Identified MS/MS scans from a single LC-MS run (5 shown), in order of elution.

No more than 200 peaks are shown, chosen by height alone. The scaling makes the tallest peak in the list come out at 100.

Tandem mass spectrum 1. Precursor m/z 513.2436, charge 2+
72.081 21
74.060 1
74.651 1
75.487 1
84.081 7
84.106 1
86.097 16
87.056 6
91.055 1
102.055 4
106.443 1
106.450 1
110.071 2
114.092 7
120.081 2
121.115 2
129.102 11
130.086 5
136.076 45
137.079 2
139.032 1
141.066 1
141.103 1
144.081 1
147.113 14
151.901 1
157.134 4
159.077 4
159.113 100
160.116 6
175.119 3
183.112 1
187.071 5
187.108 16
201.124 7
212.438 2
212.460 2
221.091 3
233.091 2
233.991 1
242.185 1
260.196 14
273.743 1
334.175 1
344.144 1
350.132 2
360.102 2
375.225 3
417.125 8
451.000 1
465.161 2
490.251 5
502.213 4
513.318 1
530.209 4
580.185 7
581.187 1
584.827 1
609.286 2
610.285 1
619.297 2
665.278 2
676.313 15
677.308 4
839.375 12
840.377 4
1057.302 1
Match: SVYGEDDIK, 99%
Interpreted peaks: a2 159.113, imm Y 136.076, imm V 72.081, b2 187.108, imm L/I 86.097, y6 676.313, y2 260.196, y1 147.113, y7 839.375, y1-H2O 129.102, int(GEDD) 417.125, imm K-NH3 84.081, a2 isotope 160.116, y4 490.251, y1-NH3 130.086, int(GE) 187.071, y7 isotope 840.377, int(GE-CO) 159.077, imm E 102.055, y3 375.225, int(YG) 221.091, int(EDD) 360.102, imm Y isotope 137.079, int(YGE) 350.132, int(YGED) 465.161, y5 619.297, int(DDI) 344.144, y2-H2O 242.185

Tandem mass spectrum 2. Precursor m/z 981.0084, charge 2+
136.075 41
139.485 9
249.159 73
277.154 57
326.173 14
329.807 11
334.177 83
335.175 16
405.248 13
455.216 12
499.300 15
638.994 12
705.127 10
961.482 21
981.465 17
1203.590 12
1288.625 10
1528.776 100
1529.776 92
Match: YIGVPVEEIGYNQPAGVR, 90%
Interpreted peaks: y14 1528.776, y14 isotope 1529.776, b3 334.177, a2 249.159, b2 277.154, imm Y 136.075, y9 961.482, y5 499.300, int(PVE) 326.173, int(PVEE) 455.216, y11 1203.590

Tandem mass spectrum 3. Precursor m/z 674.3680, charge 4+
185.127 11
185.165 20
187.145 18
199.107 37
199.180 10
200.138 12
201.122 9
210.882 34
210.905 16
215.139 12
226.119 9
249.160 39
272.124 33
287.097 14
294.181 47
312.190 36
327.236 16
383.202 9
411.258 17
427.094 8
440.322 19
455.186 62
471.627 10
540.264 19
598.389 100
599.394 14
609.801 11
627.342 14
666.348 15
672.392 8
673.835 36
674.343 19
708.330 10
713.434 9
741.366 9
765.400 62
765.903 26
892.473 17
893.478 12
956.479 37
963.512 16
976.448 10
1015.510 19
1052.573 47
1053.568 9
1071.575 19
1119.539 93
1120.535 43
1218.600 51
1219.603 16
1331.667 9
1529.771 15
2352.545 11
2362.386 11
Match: KVVISAPAGNDLPTIVYNTNHETLK, 90%
Interpreted peaks: b6 598.389, y9 1119.539, int(PAGND) 455.186, y13++ 765.400, y10 1218.600, b11 1052.573, int(LPT-H2O) 294.181, y9 isotope 1120.535, y8 956.479, int(PT) 199.107, int(LPT) 312.190, y13++ isotope 765.903, b4 440.322, int(TI-CO) 187.145, int(PTIV) 411.258, y10 isotope 1219.603, b3 327.236, y13 1529.771, y11++ 666.348, int(GND) 287.097, y5 627.342, b6 isotope 599.394, int(TI) 215.139, y10++ 609.801, y11 1331.667, int(PAG) 226.119, int(IS) 201.122, b11 isotope 1053.568

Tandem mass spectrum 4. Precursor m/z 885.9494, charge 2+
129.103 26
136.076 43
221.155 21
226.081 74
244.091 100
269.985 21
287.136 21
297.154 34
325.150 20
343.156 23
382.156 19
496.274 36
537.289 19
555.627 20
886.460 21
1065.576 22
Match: ENVFSEGITNAITFTK, 90%
Interpreted peaks: b2 244.091, b2-H2O 226.081, y4 496.274, y1-H2O 129.103, b3 343.156, y10 1065.576, int(TNA) 287.136, b3-H2O 325.150

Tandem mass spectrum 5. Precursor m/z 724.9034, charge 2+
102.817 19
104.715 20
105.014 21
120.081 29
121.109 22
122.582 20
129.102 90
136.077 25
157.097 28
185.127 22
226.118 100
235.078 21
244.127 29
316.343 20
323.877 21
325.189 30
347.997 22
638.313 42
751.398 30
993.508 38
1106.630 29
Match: GVSVLELINTFEK, 99%
Interpreted peaks: b3-H2O 226.118, a2 129.102, y5 638.313, y8 993.508, y6 751.398, b4-H2O 325.189, y9 1106.630, b3 244.127, imm F 120.081, b2 157.097

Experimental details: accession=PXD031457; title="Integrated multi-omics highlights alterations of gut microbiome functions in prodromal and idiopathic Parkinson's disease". Fecal proteins reduced (DTT), alkylated (iodoacetamide), SP3 bead clean-up, trypsin digestion, two peptide elution fractions; nanoLC on Acclaim PepMap C18 coupled via TriVersa NanoMate to Q Exactive HF, full MS 350-1550 m/z at 120,000 resolution, label-free. Recorded for this sample: organism: human gut metagenome; material: feces. Digestion of the proteins employed trypsin. Spectra from Q Exactive HF.